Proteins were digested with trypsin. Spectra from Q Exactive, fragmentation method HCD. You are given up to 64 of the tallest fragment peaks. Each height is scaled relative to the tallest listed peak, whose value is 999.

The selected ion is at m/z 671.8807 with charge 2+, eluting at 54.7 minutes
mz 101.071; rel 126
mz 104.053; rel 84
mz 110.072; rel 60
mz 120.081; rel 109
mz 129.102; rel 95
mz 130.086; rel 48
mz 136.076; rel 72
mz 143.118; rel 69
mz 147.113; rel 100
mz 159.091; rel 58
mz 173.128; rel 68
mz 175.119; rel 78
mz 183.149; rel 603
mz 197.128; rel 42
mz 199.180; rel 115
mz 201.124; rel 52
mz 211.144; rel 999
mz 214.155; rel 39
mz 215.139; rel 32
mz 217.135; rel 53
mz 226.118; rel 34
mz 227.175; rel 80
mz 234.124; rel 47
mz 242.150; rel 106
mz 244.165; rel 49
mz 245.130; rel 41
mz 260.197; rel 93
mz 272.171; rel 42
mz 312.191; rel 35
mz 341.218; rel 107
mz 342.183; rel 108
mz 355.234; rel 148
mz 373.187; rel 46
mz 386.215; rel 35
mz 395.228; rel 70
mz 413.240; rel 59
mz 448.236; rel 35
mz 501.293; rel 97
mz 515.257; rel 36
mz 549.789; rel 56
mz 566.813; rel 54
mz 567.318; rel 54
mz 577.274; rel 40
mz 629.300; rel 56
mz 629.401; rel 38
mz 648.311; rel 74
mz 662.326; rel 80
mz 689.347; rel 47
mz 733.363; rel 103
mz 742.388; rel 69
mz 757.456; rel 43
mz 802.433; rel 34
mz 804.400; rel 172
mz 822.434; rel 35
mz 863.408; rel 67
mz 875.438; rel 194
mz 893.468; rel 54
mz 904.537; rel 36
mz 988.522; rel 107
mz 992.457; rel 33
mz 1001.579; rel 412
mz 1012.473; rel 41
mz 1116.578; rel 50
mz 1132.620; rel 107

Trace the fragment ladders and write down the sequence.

A neutral mass of 1341.747 Da follows from the precursor at m/z 671.8807 with charge 2+.

y series, C-terminal end first, starting from the mass of water plus a proton (19.018):
y1 175.119: +156.101 = R
y2 272.171: +97.052 = P
y3 386.215: +114.044 = N
y4 515.257: +129.042 = E
y5 662.326: +147.069 = F
y6 733.363: +71.037 = A
y7 804.400: +71.037 = A
y8 875.438: +71.038 = A
y9 988.522: +113.084 = L/I
y10 1116.578: +128.056 = Q
Gap between the last y ion and the whole peptide (MH+): 226.18 = possibly L/I + L/I

Take a proton (1.007) as the start and read the b series from the N-terminus:
b2 227.175: +226.168 = possibly L/I + L/I
b3 355.234: +128.059 = Q

From these steps alone: <gap 226.168>QLAAAFENPR. L stands for leucine or isoleucine, which have the same mass.

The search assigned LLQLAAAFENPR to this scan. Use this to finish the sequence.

226.168 Da is LL, whose residues add up to 226.168.
Whole peptide: calculated 1341.740 Da, measured 1341.747.

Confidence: secure, 99%
Marked peaks: 175.119 y1, 272.171 y2, 386.215 y3, 515.257 y4, 662.326 y5, 733.363 y6, 804.400 y7, 875.438 y8, 988.522 y9, 1116.578 y10, 227.175 b2, 355.234 b3, 549.789 y10-H2O++, 199.180 a2, 101.071 imm. Q, 120.081 imm. F